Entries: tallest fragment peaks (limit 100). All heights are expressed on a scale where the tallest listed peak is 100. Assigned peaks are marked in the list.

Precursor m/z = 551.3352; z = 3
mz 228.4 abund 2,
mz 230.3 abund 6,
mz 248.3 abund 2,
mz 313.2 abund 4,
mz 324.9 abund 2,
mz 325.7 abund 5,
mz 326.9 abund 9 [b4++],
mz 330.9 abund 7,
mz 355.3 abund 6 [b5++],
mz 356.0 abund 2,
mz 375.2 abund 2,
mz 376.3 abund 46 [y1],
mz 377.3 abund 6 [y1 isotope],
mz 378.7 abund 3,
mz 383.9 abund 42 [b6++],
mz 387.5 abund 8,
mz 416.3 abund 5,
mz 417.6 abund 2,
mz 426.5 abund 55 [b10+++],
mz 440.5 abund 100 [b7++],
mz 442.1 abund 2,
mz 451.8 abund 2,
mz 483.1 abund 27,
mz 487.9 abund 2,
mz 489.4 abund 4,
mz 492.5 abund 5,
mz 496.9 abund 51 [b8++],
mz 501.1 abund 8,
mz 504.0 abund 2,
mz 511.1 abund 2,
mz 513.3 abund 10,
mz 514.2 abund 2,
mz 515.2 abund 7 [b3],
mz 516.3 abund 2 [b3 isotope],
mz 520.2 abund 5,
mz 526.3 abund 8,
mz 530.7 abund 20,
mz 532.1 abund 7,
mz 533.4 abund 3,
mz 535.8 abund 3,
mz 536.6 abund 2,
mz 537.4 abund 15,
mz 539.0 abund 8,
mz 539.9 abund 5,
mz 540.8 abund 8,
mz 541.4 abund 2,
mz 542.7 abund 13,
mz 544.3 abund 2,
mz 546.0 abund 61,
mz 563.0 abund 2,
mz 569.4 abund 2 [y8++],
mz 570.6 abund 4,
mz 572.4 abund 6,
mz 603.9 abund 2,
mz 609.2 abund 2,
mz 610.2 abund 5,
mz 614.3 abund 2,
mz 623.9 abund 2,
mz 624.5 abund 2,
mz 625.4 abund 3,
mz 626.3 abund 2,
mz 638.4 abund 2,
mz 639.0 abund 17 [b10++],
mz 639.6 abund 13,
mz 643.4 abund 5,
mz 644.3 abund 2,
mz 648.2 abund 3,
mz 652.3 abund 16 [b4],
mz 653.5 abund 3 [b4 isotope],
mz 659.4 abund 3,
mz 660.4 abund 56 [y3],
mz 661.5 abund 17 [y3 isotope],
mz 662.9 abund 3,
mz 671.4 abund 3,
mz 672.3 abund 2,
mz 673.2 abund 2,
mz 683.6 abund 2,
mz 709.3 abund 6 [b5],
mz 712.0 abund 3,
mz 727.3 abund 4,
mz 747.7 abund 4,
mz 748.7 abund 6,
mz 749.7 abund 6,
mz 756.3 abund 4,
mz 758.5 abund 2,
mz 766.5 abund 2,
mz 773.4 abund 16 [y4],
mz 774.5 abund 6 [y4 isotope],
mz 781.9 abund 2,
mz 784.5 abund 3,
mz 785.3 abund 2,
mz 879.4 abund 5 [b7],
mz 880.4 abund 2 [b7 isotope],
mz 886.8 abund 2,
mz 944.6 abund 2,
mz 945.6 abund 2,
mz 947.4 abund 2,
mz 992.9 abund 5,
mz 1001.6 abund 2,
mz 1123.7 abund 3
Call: [+229.1629]-EGVHGGLINK[+42.0106]K[+229.1629]
Confidence: near certain, 99%
Modifications: a TMT 6/10/11-plex tag on the N-terminus, acetylation on K10 and a TMT 6/10/11-plex tag on K11
Elemental formula: C68[13C]8H128N18[15N]2O20
Theoretical neutral mass: 1650.9823 Da
Bonds covered: 7 of 10
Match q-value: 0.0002
Species: Homo sapiens
Measured neutral mass: 1650.984 Da
Order taken from the database: E1-V3, N9-K10

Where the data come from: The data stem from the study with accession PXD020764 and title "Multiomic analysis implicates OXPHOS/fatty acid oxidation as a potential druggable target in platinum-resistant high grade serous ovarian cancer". This sample is of Homo sapiens origin. Recorded for this sample: material: cells; health: high grade serous ovarian cancer; extract: acetyl-lysine peptide enrichment (acetylome); multiplexed conditions: cell line pairs (platinum-sensitive and resistant), carboplatin 8 h, 24 h or vehicle, plus bridge channel. Enzyme used for proteolysis: trypsin. Mass spectrometer: Orbitrap Fusion. Fragmentation method: CID. Low-resolution MS/MS; allow 0.5 m/z on fragment masses.